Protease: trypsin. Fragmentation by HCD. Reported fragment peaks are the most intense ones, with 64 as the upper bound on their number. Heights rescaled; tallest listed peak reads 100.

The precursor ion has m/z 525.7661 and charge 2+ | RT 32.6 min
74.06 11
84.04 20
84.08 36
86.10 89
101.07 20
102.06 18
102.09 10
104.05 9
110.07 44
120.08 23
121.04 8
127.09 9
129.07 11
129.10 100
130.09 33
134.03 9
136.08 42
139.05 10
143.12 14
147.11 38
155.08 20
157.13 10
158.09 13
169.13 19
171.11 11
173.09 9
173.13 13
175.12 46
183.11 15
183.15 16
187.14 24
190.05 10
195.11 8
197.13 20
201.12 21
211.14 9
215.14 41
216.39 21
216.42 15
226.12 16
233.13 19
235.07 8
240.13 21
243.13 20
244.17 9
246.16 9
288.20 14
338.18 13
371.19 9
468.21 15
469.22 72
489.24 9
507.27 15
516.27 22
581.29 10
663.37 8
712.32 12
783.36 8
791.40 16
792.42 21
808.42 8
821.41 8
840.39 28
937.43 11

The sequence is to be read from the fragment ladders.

The precursor m/z of 525.7661 at charge 2+ translates to a neutral mass of 1049.518 Da.

From the C-terminus, the y series, with water plus one proton (19.018) as its origin:
y1 175.12: +156.10 = R
y2 338.18: +163.06 = Y
y? 712.32: +374.14 = a gap, left open
y? 783.36: +71.04 = A
y? 840.39: +57.03 = G
y? 937.43: +97.04 = P
MH+ minus the last y ion: 113.09 = L/I

These steps get as far as LPGA[374.14]YR, leaving the gaps open. I and L are not distinguished.

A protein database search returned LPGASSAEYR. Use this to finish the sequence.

374.14 Da is SSAE, whose residues add up to 374.144.
Total: 1049.514 Da calculated, 1049.518 Da from the precursor.

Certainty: 99%
Annotation: 84.04 -> immonium E-H2O, 86.10 -> immonium L/I, 102.06 -> immonium E, 136.08 -> immonium Y, 158.09 -> y1-NH3, 175.12 -> y1, 183.15 -> a2, 211.14 -> b2, 226.12 -> internal PGA, 338.18 -> y2, 469.22 -> y9++, 712.32 -> y6, 783.36 -> y7, 840.39 -> y8, 937.43 -> y9